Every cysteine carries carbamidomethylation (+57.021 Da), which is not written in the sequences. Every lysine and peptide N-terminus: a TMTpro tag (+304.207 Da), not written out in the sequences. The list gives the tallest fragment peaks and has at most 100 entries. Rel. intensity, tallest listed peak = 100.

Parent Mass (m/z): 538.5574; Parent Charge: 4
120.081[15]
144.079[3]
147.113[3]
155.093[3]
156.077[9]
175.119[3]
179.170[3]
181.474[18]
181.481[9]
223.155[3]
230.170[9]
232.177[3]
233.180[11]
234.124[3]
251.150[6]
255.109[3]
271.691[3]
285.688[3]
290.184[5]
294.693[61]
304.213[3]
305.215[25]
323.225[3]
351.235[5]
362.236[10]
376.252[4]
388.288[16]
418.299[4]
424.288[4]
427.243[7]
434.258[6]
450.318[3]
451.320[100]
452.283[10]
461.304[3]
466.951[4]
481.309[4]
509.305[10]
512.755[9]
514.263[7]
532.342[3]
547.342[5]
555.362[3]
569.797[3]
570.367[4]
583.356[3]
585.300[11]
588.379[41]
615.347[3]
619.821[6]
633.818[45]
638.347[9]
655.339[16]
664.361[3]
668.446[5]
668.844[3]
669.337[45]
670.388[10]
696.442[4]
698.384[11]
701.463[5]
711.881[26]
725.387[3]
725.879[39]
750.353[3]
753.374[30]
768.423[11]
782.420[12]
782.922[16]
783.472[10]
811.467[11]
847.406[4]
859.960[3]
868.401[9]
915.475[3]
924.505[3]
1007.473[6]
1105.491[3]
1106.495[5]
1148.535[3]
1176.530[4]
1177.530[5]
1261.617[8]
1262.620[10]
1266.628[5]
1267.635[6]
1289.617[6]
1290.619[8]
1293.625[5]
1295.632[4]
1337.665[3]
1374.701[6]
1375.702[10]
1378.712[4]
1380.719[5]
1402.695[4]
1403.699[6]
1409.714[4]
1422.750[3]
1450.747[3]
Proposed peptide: GFEDDRIEALLHK (firm, 99%)
Theoretical neutral mass: 2150.1981 Da
Precursor error: +1.1 ppm
Bond coverage: 11 of 12
Measured neutral mass: 2150.200 Da
Peak labels: 451.320: y(1), 588.379: y(2), 294.693: y(2)²⁺, 701.463: y(3), 351.235: y(3)²⁺, 466.951: y(9)³⁺, 362.236: b(1), 509.305: b(2), 638.347: b(3), 753.374: b(4), 868.401: b(5), 512.755: b(6)²⁺, 1266.628: b(8), 633.818: b(8)²⁺, 1337.665: b(9), 669.337: b(9)²⁺, 1450.747: b(10), 725.879: b(10)²⁺, 782.420: b(11)²⁺, 570.367: y(2)-H2O, 1007.473: b(6)-NH3, 481.309: a(2), 1422.750: a(10), 223.155: int(LH-CO), 251.150: int(LH), 514.263: int(DRIE), 120.081: immonium F, 305.215: tag ion, 782.922: b(11)²⁺ M+1, 1267.635: b(8) M+1

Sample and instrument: Organisms in this study: Homo sapiens and Mus musculus. Digestion was done with trypsin. The instrument was Orbitrap Eclipse, and the fragmentation method was HCD.